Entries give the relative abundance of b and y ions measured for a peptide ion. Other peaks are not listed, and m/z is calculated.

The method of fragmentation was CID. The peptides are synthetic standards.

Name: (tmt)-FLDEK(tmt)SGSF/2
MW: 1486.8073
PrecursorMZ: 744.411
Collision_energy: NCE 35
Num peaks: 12
377.239 190 b1
490.323 130 b2
546.329 180 b5(2+)
589.845 90 b6(2+)
605.350 999 b3
618.355 190 b7(2+)
661.871 270 b8(2+)
734.392 100 b4
754.430 160 y5
883.472 819 y6
998.499 200 y7
1111.583 230 y8

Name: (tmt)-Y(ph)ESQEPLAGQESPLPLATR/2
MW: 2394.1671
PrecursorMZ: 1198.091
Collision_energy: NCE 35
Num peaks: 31
347.204 20 y3
473.200 80 b1
557.341 320 y5
602.242 120 b2
620.338 20 y12(2+)
670.425 20 y6
689.274 30 b3
767.477 310 y7
789.928 30 y15(2+)
817.333 220 b4
854.509 529 y8
946.376 929 b5
983.552 130 y9
1043.428 50 b6
1111.611 90 y10
1156.512 270 b7
1168.632 450 y11
1227.550 280 b8
1239.669 300 y12
1284.571 90 b9
1352.753 40 y13
1412.630 110 b10
1449.806 999 y14
1541.672 310 b11
1578.849 140 y15
1628.704 50 b12
1706.907 30 y16
1725.757 10 b13
1793.939 120 y17
1838.841 200 b14
1922.982 50 y18

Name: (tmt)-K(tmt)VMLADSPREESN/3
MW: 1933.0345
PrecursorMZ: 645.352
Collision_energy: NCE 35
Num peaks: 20
294.218 40 b1(2+)
343.752 70 b2(2+)
409.272 200 b3(2+)
465.814 100 b4(2+)
501.333 120 b5(2+)
559.260 999 y10(2+)
587.428 30 b1
602.362 140 b7(2+)
624.780 90 y11(2+)
634.279 140 y5
686.497 10 b2
728.939 20 b9(2+)
731.332 30 y6
818.364 180 y7
857.982 10 b11(2+)
901.498 20 b12(2+)
933.391 30 y8
1004.428 40 y9
1117.512 30 y10
1248.552 10 y11